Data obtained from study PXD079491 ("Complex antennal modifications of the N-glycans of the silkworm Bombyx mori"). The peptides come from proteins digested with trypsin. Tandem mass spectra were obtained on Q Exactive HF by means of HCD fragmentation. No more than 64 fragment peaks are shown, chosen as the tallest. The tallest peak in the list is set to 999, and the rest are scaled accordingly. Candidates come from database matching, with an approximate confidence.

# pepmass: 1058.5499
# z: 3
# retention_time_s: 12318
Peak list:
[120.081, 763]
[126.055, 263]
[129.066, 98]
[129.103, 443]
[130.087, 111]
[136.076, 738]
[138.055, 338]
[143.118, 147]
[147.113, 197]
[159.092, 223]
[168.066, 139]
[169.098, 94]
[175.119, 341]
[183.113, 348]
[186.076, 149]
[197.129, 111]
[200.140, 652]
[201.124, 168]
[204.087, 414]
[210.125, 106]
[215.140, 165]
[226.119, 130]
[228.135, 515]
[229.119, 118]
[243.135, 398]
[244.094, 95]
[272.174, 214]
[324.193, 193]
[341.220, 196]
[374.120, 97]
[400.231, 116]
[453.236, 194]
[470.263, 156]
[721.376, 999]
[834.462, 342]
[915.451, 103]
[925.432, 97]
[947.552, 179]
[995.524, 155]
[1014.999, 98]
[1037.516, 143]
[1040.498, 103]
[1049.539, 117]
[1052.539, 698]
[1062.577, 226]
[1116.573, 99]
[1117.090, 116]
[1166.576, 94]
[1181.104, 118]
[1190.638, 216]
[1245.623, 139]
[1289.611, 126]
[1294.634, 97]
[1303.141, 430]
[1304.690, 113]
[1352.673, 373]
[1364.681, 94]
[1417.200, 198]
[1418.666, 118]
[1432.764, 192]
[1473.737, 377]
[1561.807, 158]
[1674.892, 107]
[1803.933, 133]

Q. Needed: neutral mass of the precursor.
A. M = (m/z − 1.00728) × 3 = 3172.628 Da.

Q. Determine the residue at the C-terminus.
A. R, arginine.

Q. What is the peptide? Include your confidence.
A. QVLEVDEELESVELEELQDILPSHQPR (prob. 99%)

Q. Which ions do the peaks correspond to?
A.
721.376 y6
1052.539 precursor-H2O 3+
200.140 a2
228.135 b2
1303.141 y22 2+
243.135 internal LE
1473.737 y25 2+
1352.673 y23 2+
834.462 y7
175.119 y1
1062.577 y9
1190.638 y10
272.174 y2
1417.200 y24 2+
341.220 b3
453.236 b4-NH3
324.193 b3-NH3
1432.764 y12
947.552 y8
201.124 internal EV-CO
215.140 internal LE-CO
1561.807 y13
470.263 b4
995.524 y17 2+
1037.516 b9-H2O
1245.623 y21 2+
1803.933 y15
226.119 internal QP
1181.104 y20 2+
229.119 internal EV
400.231 y3
1674.892 y14
210.125 b2-H2O
1116.573 y19 2+
374.120 internal DEE
1294.634 y22-NH3 2+
244.094 internal QD
1166.576 b10-H2O

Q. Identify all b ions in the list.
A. b2, b3 and b4.

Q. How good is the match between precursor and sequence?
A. theoretical_mz=1058.5331; error=+15.8 ppm.